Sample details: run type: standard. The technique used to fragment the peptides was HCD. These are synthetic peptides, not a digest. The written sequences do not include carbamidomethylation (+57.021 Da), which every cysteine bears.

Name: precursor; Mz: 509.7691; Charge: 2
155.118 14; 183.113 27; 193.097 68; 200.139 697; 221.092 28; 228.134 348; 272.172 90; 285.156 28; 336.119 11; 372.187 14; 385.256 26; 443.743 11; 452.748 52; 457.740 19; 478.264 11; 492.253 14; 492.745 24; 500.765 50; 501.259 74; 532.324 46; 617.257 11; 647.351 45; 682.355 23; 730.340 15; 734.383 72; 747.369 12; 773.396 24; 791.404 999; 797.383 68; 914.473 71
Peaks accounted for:
ion	m/z
y7	791.404
a2	200.139
b2	228.134
y2	272.172
precursor-17^2	501.259
y6	734.383
y8^2	452.748
precursor-18^2	500.765
y4	532.324
y5	647.351
b3	285.156
y3	385.256
y7-18	773.396
b7-17	730.340
b4	372.187
b7	747.369
b6-17	617.257
y8-18^2	443.743
Assignment: NIGSDFIPR [secure, 99%]
Molecular formula: C45H71N13O14 | Precursor mass error: -0.7 ppm | Measured neutral mass: 1017.524 Da | Order taken from the database: P8-R9